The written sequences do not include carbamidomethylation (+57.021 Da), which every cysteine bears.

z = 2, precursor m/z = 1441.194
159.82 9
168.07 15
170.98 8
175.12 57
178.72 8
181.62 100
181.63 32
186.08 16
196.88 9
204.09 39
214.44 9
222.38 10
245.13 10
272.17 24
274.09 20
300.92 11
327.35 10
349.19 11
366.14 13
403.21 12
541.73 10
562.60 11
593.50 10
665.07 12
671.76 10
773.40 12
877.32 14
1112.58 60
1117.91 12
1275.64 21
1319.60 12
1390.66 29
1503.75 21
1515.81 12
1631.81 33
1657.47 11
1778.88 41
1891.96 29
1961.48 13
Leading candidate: DTEMGQQSLLFQIDYPEIAEGIMPR
Assignment confidence: confident, 99%
Not ruled out: n/a
Modified residues: none
Monoisotopic mass: 2880.3674 Da
Explained intensity: 44%
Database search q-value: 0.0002
Residues the ladder does not order: D1-L9, P16-I18, A19-I22
Annotated peaks:
159.82 9 n/a
168.07 15 n/a
170.98 8 n/a
175.12 57 y1+
178.72 8 n/a
181.62 100 n/a
181.63 32 n/a
186.08 16 n/a
196.88 9 n/a
204.09 39 n/a
214.44 9 n/a
222.38 10 n/a
245.13 10 internal IM
272.17 24 y2+
274.09 20 n/a
300.92 11 n/a
327.35 10 n/a
349.19 11 n/a
366.14 13 n/a
403.21 12 y3+
541.73 10 n/a
562.60 11 n/a
593.50 10 n/a
665.07 12 n/a
671.76 10 n/a
773.40 12 y7+
877.32 14 n/a
1112.58 60 y10+
1117.91 12 n/a
1275.64 21 y11+
1319.60 12 n/a
1390.66 29 y12+
1503.75 21 y13+
1515.81 12 n/a
1631.81 33 y14+
1657.47 11 n/a
1778.88 41 y15+
1891.96 29 y16+
1961.48 13 n/a

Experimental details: The sample under study is from Cricetulus griseus. Recorded for this sample: strain: CHO-K1GS (non-antibody producing); material: cell pellet; medium: CD FortiCHO with 4 mM L-glutamine; treatment: cycloheximide before harvest; dose: 100 µg/ml for 5 min; time: 96 h (exponential phase). For digestion, trypsin was used. The spectra come from Orbitrap Eclipse, and fragmentation was by HCD.